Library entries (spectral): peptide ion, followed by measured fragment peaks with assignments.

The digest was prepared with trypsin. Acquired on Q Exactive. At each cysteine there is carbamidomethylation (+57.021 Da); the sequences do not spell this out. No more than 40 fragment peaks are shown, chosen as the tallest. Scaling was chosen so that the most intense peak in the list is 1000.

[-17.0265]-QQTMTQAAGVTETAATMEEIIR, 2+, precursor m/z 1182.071
175.120[370] y1
230.114[67] internal QT
233.095[70] internal TM
240.099[79] b2
288.204[92] y2
316.133[200]
323.135[181] b3-18
334.147[59]
341.146[908] b3
378.178[147]
396.190[279]
401.286[123] y3
442.566[128]
454.175[63] b4-18
472.187[200] b4
530.330[112] y4
537.213[99]
555.225[381] b5-18
573.234[391] b5
659.372[73] y5
683.276[76] b6-18
754.321[132] b7-18
772.330[629] b7
790.410[93] y6
891.455[131] y7
962.493[151] y8
1033.541[79] y9
1116.575[61] y10-18
1134.578[276] y10
1263.615[102] y11
1264.639[57]
1364.678[1000] y12
1463.728[91] y13
1502.739[58] y14-18
1520.759[560] y14
1591.779[385] y15
1593.821[55]
1662.814[209] y16
2187.715[68]
2273.346[62]
Certainty: 0.99

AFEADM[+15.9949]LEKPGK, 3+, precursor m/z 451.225
110.072[48]
120.081[1000] imm. F
129.103[205] y1-18
130.087[67] y1-17
136.076[103]
141.066[19]
143.118[76]
147.113[67] y1
155.083[49] internal PG
171.113[28]
173.093[55]
175.120[41]
182.046[21]
183.077[28]
191.118[269] a2
203.104[50]
204.135[70] y2
205.102[22]
219.113[33] b2
230.078[41]
240.134[44] internal EK-18
249.124[48]
258.145[50] internal EK
263.071[35] internal DM[+15.9949]
275.172[25]
283.178[26] y3-18
298.105[28]
301.116[29]
301.188[254] y3
334.108[19] internal ADM[+15.9949]
343.164[34]
388.258[21]
429.282[43] y4
445.140[44]
558.329[54] y5
634.299[19]
671.409[46] y6
691.320[66]
730.417[32]
801.451[31]
Certainty: 0.99

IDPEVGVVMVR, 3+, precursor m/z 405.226
102.055[153] imm. E
104.053[84] imm. M
120.081[427]
129.103[478]
130.086[143]
136.076[237]
147.113[218]
149.023[199]
155.118[140]
175.119[830] y1
183.113[157]
191.045[91]
197.129[81]
199.108[490]
201.123[154] a2
203.121[613] y3(2+)
213.086[78]
215.139[92]
227.103[881]
229.118[81] b2
231.115[214]
243.133[178]
251.120[76]
256.166[89] internal VGV
260.196[157]
274.187[411] y2
315.178[227]
326.170[252] b3
342.130[128] internal DPE
371.230[84]
383.193[170] internal PEVG
388.201[96] y3-17
443.858[89]
502.322[72]
504.296[1000] y4
513.314[368]
532.326[87]
660.385[263] y6
661.376[159]
759.436[86]
Certainty: 0.99

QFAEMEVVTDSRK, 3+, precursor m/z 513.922
101.070[184] a1
102.056[375] imm. E
104.053[344] imm. M
110.072[147]
120.081[931] imm. F
129.102[1000] y1-18
130.086[216] y1-17
136.076[556]
147.112[231] y1
167.081[98]
173.093[108] internal AE-28
175.120[402]
189.087[93]
201.086[296] internal AE
201.123[198] internal VT
215.139[137]
231.113[483]
233.095[116] internal EM-28
248.139[159] a2
258.123[90] b2-18
261.090[275] internal EM
262.152[396]
323.135[83]
372.120[81]
390.246[879] y3
443.944[132]
458.203[231] b4-18
459.192[116] b4-17
459.251[125]
478.227[92]
505.271[220] y4
577.291[126]
589.241[116] b5-18
606.320[794] y5
651.380[89]
705.388[569] y6
718.284[456] b6-18
804.459[206] y7
836.461[121]
999.525[178]
Certainty: 0.99